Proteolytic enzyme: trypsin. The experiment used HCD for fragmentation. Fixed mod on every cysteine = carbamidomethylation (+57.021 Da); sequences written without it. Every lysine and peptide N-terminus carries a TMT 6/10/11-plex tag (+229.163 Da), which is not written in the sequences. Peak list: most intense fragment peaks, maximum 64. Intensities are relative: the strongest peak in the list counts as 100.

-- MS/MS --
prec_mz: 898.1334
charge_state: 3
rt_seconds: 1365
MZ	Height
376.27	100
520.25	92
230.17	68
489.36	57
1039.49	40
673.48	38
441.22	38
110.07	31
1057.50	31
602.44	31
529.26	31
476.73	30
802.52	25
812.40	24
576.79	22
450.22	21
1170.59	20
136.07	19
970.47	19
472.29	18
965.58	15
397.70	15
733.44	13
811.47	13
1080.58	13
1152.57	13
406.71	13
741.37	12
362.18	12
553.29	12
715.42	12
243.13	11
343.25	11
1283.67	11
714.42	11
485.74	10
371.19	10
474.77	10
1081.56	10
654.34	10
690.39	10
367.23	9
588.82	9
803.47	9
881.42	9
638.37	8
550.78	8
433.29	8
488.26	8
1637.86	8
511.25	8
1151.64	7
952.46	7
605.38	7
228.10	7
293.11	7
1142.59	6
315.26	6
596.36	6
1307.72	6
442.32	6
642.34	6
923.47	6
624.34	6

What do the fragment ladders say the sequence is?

With m/z 898.1334 and charge 3+, the precursor has a neutral mass of 2691.378 Da.

Here is the y series, read from the C-terminus and starting from water plus a proton (19.018):
y1 376.27: +357.25 = K(+229.16)
y2 489.36: +113.09 = L/I
y3 602.44: +113.08 = L/I
y4 673.48: +71.04 = A
y5 802.52: +129.04 = E
y6 965.58: +163.06 = Y
y ion 1151.64: +186.06 = possibly W, or A + D, or E + G (order not shown)
Delta (MH+ - last y): 1540.75 = a stretch that the mass alone does not identify

The b series goes from the N-terminus, and its starting value is a proton (1.007):
b1 367.23: +366.22 = H with the terminal +229.16
b ion 553.29: +186.06 = possibly W, or A + D, or E + G (order not shown)
b ion 654.34: +101.05 = T
b ion 741.37: +87.03 = S
b ion 812.40: +71.03 = A
b ion 970.47: +158.07 = possibly A + S, or G + T (order not shown)
b ion 1057.50: +87.03 = S
b ion 1170.59: +113.09 = L/I
b ion 1283.67: +113.08 = L/I

The complement of y 1151.64 lies 258.08 from b 1283.67: a gap consistent with E + E

Together the steps give H[186.06 Da]TSA[158.07 Da]SLL[258.08 Da][186.06 Da]YEALLK, with each open stretch written as its mass. Each L may be isoleucine.

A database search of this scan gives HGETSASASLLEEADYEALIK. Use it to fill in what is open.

186.06: GE, 186.064 by calculation
158.07: SA, 158.069 by calculation
258.08: EE, 258.085 by calculation
186.06: AD, 186.064 by calculation
The whole peptide comes to 2691.401 Da, against 2691.378 measured.

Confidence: 99%
Matched peaks:
Imm-H: 110.07
Imm-Y: 136.07
whole tag: 230.17
internal LE: 243.13
internal YE: 293.11
b5-H2O++: 362.18
b1: 367.23
b5++: 371.19
y1: 376.27
b6-H2O++: 397.70
b6++: 406.71
b7-H2O++: 441.22
b7++: 450.22
b8-H2O++: 476.73
b8++: 485.74
y2: 489.36
b9-H2O++: 520.25
b9++: 529.26
b3: 553.29
b10-H2O++: 576.79
y3: 602.44
b11++: 642.34
b4: 654.34
y4: 673.48
b5: 741.37
y5: 802.52
b6: 812.40
b7-H2O: 881.42
b8-H2O: 952.46
y6: 965.58
b8: 970.47
b9-H2O: 1039.49
b9: 1057.50
a10: 1142.59
y8: 1151.64
b10-H2O: 1152.57
b10: 1170.59
b11: 1283.67